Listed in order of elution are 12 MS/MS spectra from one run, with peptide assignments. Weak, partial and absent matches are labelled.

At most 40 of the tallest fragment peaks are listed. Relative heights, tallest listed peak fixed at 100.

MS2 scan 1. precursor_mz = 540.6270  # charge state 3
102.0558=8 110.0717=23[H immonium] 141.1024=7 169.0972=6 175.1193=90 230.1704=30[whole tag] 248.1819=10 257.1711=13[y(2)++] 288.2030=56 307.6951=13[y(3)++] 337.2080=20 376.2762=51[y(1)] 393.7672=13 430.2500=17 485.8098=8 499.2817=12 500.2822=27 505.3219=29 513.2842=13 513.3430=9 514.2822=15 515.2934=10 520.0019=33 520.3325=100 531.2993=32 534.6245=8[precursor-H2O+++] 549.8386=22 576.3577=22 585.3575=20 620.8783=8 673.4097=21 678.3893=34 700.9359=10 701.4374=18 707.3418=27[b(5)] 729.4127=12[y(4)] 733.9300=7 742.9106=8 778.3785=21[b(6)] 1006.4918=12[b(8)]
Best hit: (+229.16)-SSTSDALDTHK(+229.16), 0.99
Modified residues: a TMT 6/10/11-plex tag on the N-terminus and a TMT 6/10/11-plex tag on K11 | Precursor mass error: +1.5 ppm | Backbone bonds with an ion: 6 of 10

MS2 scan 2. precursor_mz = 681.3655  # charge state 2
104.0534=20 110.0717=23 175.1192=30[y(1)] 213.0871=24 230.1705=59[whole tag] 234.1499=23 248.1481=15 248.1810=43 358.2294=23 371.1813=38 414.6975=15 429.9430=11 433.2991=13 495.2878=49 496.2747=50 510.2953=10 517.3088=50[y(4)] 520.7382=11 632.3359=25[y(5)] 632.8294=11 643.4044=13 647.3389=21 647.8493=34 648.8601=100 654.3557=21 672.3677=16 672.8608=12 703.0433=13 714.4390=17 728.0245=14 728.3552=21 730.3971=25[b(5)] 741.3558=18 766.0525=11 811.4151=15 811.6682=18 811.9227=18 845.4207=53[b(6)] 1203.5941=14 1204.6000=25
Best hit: (+229.16)-GQSLDDLQTR, 0.90
Modified residues: a TMT 6/10/11-plex tag on the N-terminus | Precursor mass error: +1.1 ppm | Backbone bonds with an ion: 3 of 9

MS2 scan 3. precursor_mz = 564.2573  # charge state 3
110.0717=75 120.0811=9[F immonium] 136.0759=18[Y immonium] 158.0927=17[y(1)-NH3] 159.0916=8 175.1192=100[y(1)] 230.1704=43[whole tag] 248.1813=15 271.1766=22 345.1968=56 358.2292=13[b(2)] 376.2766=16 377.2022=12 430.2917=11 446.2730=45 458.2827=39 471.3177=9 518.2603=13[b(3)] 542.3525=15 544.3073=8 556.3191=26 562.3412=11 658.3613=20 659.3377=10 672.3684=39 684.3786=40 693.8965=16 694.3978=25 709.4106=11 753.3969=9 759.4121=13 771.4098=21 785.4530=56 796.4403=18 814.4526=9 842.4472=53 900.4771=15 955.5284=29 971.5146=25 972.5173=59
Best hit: (+229.16)-GAC(+57.02)YGDDAC(+57.02)FVAR, 0.90
Modified residues: a TMT 6/10/11-plex tag on the N-terminus, carbamidomethylation on C3 and carbamidomethylation on C9 | Precursor mass error: +3.5 ppm | Backbone bonds with an ion: 3 of 12

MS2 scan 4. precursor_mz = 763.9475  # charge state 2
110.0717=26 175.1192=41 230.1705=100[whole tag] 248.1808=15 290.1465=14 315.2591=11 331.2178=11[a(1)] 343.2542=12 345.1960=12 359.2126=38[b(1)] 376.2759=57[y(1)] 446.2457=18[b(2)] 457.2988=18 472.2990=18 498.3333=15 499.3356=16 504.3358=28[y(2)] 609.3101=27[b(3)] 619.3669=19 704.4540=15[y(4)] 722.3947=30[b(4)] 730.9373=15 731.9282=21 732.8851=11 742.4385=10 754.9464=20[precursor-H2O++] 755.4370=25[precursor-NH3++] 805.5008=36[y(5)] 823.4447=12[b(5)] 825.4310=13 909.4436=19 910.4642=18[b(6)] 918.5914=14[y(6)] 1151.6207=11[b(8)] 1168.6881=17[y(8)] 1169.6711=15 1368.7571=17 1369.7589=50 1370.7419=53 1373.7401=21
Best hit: (+229.16)-ESYITSLQK(+229.16), 0.99
Modified residues: a TMT 6/10/11-plex tag on the N-terminus and a TMT 6/10/11-plex tag on K9 | Precursor mass error: +3.1 ppm | Backbone bonds with an ion: 8 of 8

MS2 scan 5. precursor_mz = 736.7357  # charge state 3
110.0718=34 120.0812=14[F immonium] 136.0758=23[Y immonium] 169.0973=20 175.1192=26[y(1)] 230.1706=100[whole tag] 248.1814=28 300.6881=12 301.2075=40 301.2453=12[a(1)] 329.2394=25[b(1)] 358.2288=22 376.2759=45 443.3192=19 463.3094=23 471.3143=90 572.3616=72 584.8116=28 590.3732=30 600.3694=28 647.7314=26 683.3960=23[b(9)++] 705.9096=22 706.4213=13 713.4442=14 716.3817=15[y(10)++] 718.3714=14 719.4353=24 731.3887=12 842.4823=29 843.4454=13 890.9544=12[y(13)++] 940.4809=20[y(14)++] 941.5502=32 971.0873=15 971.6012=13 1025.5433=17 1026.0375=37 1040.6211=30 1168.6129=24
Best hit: (+229.16)-VVGYEGSSK(+229.16)PFFYNR, 0.90
Modified residues: a TMT 6/10/11-plex tag on the N-terminus and a TMT 6/10/11-plex tag on K9 | Precursor mass error: +3.3 ppm | Backbone bonds with an ion: 5 of 14
Likely co-fragmented peptide: (+229.16)-VGLVDEVVPEDQVHSK(+229.16)/3 at m/z 736.75, with y(1) 376.2759, y(2) 463.3094, y(3) 600.3694, b(5) 713.4442, b(6) 842.4823, b(7) 941.5502, b(8) 1040.6211, y(8) 1168.6129

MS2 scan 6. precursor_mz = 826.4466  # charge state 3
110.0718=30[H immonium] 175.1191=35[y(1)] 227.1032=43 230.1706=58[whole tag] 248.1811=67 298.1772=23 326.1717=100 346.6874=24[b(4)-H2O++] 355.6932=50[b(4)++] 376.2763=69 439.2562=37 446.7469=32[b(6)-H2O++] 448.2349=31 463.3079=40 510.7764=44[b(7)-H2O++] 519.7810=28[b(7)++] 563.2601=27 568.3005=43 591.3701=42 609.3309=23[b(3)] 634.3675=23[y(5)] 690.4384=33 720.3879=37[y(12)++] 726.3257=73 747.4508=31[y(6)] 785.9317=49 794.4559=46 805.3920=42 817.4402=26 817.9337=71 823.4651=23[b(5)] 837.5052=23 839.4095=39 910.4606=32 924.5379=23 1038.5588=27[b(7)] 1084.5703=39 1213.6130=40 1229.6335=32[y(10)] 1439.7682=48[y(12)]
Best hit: (+229.16)-NQHTLSQPLTDEHLQALFR, 0.99
Modified residues: a TMT 6/10/11-plex tag on the N-terminus | Precursor mass error: +6.2 ppm | Backbone bonds with an ion: 8 of 18

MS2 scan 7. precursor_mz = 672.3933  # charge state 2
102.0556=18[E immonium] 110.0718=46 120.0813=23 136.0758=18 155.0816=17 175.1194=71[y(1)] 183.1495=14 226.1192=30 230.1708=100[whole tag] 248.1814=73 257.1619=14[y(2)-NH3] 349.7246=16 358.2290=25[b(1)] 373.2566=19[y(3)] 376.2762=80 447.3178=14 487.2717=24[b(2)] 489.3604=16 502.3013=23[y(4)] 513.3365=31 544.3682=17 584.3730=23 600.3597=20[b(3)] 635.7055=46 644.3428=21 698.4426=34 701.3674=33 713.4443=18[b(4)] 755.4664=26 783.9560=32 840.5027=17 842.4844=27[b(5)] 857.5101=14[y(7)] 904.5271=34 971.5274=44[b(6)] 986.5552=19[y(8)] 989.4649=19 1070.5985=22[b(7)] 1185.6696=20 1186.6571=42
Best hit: (+229.16)-QEILEEVVR, 0.99
Modified residues: a TMT 6/10/11-plex tag on the N-terminus | Precursor mass error: +4.6 ppm | Backbone bonds with an ion: 8 of 8

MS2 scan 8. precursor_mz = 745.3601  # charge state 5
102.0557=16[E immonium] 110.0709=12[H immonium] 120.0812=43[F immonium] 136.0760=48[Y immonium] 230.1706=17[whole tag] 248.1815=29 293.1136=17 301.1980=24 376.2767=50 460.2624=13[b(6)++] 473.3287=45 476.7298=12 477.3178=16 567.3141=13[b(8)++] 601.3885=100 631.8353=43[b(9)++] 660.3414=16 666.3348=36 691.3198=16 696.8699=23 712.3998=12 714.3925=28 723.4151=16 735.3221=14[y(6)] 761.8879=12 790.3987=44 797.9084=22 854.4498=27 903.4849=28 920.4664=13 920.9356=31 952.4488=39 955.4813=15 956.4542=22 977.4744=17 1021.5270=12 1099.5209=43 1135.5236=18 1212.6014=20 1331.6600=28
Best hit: (+229.16)-HPQVIDVDEVEETGVVFSYNTGSQQTC(+57.02)ANNR, 0.60

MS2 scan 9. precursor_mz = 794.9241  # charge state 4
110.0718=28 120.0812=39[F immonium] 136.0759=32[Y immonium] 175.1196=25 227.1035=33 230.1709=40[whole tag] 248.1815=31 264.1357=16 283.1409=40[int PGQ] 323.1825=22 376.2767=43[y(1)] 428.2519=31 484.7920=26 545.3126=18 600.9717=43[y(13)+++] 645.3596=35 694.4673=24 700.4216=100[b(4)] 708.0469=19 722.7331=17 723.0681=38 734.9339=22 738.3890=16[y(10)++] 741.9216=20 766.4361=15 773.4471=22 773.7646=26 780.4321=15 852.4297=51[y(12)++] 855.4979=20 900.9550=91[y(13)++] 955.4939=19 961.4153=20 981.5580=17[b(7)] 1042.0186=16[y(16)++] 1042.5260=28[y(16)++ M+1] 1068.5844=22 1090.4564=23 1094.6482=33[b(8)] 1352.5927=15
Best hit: (+229.16)-LQTQPPSLPGQPPMYSGTIDC(+57.02)FRK(+229.16), 0.90
Modified residues: a TMT 6/10/11-plex tag on the N-terminus, carbamidomethylation on C21 and a TMT 6/10/11-plex tag on K24 | Precursor mass error: +3.4 ppm | Backbone bonds with an ion: 7 of 23

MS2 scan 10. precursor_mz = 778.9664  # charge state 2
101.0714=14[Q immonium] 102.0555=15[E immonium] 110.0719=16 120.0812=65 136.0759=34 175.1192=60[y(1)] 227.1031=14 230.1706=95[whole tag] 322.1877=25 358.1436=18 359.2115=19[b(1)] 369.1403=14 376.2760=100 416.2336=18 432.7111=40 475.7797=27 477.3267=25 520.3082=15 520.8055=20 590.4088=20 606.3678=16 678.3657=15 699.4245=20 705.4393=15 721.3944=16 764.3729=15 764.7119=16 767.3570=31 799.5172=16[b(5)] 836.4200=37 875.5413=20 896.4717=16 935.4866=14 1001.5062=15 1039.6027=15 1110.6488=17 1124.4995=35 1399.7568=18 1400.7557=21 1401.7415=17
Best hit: (+229.16)-ELTLLLQQVDR, 0.90
Modified residues: a TMT 6/10/11-plex tag on the N-terminus | Precursor mass error: +3.0 ppm | Backbone bonds with an ion: 3 of 10

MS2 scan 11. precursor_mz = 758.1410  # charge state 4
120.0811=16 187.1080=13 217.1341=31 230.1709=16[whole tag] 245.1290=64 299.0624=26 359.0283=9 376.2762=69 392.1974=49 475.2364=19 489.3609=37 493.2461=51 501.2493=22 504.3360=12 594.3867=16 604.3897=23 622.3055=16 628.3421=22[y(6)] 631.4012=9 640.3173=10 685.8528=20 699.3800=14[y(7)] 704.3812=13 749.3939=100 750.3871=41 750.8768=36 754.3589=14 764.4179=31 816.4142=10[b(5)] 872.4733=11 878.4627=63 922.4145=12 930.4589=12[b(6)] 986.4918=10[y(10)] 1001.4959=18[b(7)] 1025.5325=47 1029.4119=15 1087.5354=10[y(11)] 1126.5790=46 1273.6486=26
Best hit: (+229.16)-IDWGDNAVASEITVLETGTEAPEGVAR, 0.90
Modified residues: a TMT 6/10/11-plex tag on the N-terminus | Precursor mass error: +5.2 ppm | Backbone bonds with an ion: 7 of 26

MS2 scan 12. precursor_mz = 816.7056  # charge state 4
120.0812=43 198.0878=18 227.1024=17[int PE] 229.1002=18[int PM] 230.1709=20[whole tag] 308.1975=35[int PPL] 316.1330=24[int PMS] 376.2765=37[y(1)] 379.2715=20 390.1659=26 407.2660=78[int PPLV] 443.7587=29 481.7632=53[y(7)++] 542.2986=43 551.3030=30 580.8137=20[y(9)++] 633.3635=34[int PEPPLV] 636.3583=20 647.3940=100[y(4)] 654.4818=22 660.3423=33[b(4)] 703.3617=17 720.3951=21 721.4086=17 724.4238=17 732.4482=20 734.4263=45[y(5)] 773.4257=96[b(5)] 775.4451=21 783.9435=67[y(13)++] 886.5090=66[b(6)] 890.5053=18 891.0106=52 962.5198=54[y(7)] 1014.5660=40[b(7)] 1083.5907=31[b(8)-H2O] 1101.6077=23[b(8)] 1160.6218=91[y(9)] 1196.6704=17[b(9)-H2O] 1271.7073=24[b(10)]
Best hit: (+229.16)-ETEALLQSIGISPEPPLVPTPMSPSSK(+229.16), 0.90
Modified residues: a TMT 6/10/11-plex tag on the N-terminus and a TMT 6/10/11-plex tag on K27 | Precursor mass error: +4.8 ppm | Backbone bonds with an ion: 12 of 26

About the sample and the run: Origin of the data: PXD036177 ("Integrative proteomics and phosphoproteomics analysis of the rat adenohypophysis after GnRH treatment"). The sample material stems from Rattus norvegicus. The sample: material: adenohypophysis; multiplexed conditions: negative control and GnRH (gonadorelin) treated. Enzymatic digestion was performed using trypsin. Fragmentation: HCD; instrument: Q Exactive HF.